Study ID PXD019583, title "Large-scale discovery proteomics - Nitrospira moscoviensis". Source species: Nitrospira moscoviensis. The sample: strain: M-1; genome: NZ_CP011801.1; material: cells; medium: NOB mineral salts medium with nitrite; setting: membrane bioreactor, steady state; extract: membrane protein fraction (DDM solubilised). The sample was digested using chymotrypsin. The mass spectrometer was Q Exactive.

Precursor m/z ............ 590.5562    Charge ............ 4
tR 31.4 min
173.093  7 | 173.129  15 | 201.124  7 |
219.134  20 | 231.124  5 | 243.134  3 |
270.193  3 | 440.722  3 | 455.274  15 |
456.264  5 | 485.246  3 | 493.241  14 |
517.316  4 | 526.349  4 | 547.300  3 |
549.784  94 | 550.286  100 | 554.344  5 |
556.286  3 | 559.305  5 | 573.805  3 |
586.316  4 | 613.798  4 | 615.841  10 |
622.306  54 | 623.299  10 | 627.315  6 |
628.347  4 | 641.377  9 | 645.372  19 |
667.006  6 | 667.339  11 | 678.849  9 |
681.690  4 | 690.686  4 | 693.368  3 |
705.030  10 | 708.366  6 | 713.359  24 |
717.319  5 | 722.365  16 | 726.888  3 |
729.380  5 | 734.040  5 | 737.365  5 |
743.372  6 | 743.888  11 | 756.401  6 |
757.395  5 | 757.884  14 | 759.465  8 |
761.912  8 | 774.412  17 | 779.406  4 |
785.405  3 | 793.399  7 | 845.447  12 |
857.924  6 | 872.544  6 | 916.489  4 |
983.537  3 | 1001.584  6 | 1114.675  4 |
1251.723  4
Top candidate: TASGERDRLAADLSAAEQRAASL
Posterior probability: 99%
PTMs: none
Formula: C95H163N33O37
Error: +2.9 ppm
Share of listed intensity explained: 55%
Backbone bonds with an ion: 14 of 22
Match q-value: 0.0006
From protein: Putative Outer membrane protein, OmpA/MotB family (NITMOv2_0198, A0A0K2G6R5)
Taxon: Nitrospira moscoviensis
Precursor neutral mass: 2358.196 Da
Residues the ladder does not order: T1-A2, S3-G4, E5-D7, R8-D12
Peak annotations:
173.093 → b_2
201.124 → y_2-H2O
219.134 → y_2
485.246 → b_9-NH3++
517.316 → y_5
550.286 → y_11-NH3++
556.286 → b_11-NH3++
613.798 → b_12-NH3++
622.306 → b_12++
628.347 → y_6-NH3
645.372 → y_6
667.006 → b_19+++
667.339 → b_19+++ 13C
678.849 → b_13++
681.690 → y_19+++
690.686 → b_20+++
713.359 → b_14-H2O++
717.319 → b_7
722.365 → b_14++
743.372 → b_22+++
756.401 → y_7-H2O
757.395 → y_7-NH3
757.884 → b_15++
774.412 → y_7
793.399 → b_16++
845.447 → y_8
857.924 → b_17++
916.489 → y_9
Probable co-eluting peptide: RLQGVSINDKHIEIIVRQML [z=4] - b_2 270.193, b_4 455.274, y_4 547.300, b_5 554.344, b_6 641.377, y_7 872.544, y_8 1001.584, y_9 1114.675, y_10 1251.723